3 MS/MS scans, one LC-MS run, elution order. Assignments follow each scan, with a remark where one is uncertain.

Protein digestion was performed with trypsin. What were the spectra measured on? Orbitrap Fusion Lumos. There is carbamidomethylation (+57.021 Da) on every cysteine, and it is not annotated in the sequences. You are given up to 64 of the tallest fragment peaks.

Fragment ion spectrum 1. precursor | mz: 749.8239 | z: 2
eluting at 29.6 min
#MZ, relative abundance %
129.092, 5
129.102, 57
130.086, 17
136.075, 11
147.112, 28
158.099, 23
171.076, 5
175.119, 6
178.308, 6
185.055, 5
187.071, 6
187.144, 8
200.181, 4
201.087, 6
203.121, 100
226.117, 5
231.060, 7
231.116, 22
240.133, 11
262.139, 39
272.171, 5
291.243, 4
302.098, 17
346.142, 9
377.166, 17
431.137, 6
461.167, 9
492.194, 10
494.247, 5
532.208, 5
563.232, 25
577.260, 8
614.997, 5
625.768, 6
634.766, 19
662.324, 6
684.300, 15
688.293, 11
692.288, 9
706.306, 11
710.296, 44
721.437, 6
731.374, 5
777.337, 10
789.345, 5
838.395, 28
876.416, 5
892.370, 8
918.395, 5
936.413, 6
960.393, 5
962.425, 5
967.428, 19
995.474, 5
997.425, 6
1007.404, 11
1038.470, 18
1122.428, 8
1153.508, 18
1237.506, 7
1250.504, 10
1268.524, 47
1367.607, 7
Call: MVN[Deamidated]DAEKFADDDK - 0.99
Ions assigned: y(1) +K (147.112) | y(2) +D (262.139) | y(3) +D (377.166) | y(4) +D (492.194) | y(5) +A (563.232) | y(6) +F (710.296) | y(7) +K (838.395) | y(8) +E (967.428) | y(9) +A (1038.470) | y(10) +D (1153.508) | y(10)++ (577.260) | y(11) +N[Deamidated] (1268.524) | y(11)++ (634.766) | y(12) +V (1367.607) | y(12)++ (684.300) | b(2) +MV (231.116) | b(3) +N[Deamidated] (346.142) | b(4) +D (461.167) | b(5) +A (532.208) | b(7) +EK (789.345) | b(8) +F (936.413) | b(11) +ADD (1237.506) | y(1)-H2O (129.102) | y(1)-NH3 (130.086) | y(6)-H2O (692.288) | y(11)-H2O (1250.504) | y(11)-H2O++ (625.768) | b(8)-H2O (918.395) | a(2) (203.121) | int DA (187.071) | int AE (201.087) | int N[Deamidated]D (231.060) | int N[Deamidated]DA (302.098) | int N[Deamidated]DAE (431.137)

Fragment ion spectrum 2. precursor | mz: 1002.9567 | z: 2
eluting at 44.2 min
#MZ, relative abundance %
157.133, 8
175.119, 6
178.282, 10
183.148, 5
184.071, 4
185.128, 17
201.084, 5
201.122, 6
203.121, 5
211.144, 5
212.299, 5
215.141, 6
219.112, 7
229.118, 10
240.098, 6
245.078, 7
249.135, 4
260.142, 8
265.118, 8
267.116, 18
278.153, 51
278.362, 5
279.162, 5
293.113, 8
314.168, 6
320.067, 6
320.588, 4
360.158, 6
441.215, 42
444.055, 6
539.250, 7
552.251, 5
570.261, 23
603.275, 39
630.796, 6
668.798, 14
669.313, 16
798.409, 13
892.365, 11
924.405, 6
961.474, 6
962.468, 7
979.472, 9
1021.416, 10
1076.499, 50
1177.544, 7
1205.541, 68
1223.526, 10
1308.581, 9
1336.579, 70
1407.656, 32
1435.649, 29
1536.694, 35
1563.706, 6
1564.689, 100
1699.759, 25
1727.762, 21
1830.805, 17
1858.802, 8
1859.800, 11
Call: LAEQAERYE[Methyl]EMAEFM[Oxidation]K - 0.45; alternatively LAEQAERYEE[Methyl]MAEFM[Oxidation]K - 0.45
Same sequence; the site is what is uncertain.
Ions assigned, taking the likeliest candidate: y(3) +FM[Oxidation]K (441.215) | y(4) +E (570.261) | b(2) +LA (185.128) | b(3) +E (314.168) | b(7) (798.409) | b(8) +Y (961.474) | b(12) (1435.649) | b(13) +E (1564.689) | b(15) +FM[Oxidation] (1858.802) | y(4)-H2O (552.251) | a(2) (157.133) | a(12) (1407.656) | a(13) (1536.694) | a(15) (1830.805) | b(15) isotope (1859.800)

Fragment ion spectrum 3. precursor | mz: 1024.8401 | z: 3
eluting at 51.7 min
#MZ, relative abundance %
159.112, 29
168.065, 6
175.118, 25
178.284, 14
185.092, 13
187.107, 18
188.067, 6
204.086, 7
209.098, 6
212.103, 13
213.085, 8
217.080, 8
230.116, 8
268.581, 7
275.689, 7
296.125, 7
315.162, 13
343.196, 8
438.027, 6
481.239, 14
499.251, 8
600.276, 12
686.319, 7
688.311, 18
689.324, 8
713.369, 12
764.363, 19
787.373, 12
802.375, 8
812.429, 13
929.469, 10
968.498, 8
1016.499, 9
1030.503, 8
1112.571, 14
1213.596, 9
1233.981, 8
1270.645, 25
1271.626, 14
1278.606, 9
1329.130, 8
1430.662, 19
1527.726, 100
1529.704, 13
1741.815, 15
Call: SVQTTLQTDEVKN[Deamidated]VPCGTSGGVVIYFDR at M+1 - 0.70; alternatively SVQTTLQ[Deamidated]TDEVKN[Deamidated]VPCGTSGGVVIYFDR - 0.15
Either deamidation, or the instrument picked a heavier isotope.
Ions assigned, taking the likeliest candidate: y(1) +R (175.118) | y(4) +YFD (600.276) | y(6) +VI (812.429) | y(10) (1112.571) | y(12) +GT (1270.645) | y(13) +C (1430.662) | y(14) +P (1527.726) | y(14)++ (764.363) | y(16) +N[Deamidated]V (1741.815) | b(2) +SV (187.107) | b(3) +Q (315.162) | b(5)-H2O (499.251) | a(2) (159.112) | int TD (217.080) | int TLQ (343.196)